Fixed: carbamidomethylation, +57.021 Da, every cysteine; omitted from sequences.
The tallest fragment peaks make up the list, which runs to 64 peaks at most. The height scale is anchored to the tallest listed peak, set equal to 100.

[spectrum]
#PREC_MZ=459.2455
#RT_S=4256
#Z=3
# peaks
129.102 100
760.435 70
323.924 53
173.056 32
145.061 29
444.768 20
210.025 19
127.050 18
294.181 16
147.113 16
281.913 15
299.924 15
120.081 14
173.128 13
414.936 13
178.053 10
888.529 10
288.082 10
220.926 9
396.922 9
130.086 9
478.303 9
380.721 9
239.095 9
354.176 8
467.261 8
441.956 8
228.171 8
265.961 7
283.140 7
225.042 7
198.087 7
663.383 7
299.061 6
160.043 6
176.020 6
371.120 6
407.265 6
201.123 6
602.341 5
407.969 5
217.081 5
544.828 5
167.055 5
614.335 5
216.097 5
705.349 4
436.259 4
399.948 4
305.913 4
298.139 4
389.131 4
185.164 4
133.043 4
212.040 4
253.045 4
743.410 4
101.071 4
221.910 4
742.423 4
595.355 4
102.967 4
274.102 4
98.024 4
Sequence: DGDTVKPGQALFK
Est. probability: 0.99
Mods: none; Mass error: +0.2 ppm; Bond coverage: 10 of 12; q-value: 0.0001; Protein: Dihydrolipoyllysine-residue succinyltransferase component of 2-oxoglutarate dehydrogenase complex, mitochondrial (Dlst, Q9VGQ1); Position in protein: 136-148; Taxon: Drosophila melanogaster; Observed mass: 1374.715 Da
Peak labels: 101.071 (Imm-Q), 120.081 (Imm-F), 129.102 (y1-18), 130.086 (y1-17), 145.061 (a2), 147.113 (y1), 173.056 (b2), 274.102 (int(GDT)), 283.140 (int(PGQ)), 288.082 (b3), 294.181 (y2), 354.176 (int(PGQA)), 371.120 (b4-18), 380.721 (y7^2), 389.131 (b4), 407.265 (y3), 436.259 (y8-17^2), 444.768 (y8^2), 467.261 (int(PGQAL)), 478.303 (y4), 544.828 (y10^2), 602.341 (y11^2), 663.383 (y6), 743.410 (y7-17), 760.435 (y7), 888.529 (y8)

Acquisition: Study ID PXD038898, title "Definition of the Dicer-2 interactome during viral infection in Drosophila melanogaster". Sample from Drosophila melanogaster. Sample details: material: whole adult flies; extract: anti-GFP immunoprecipitate. The proteins had been digested by trypsin. Analysis was carried out on Q Exactive.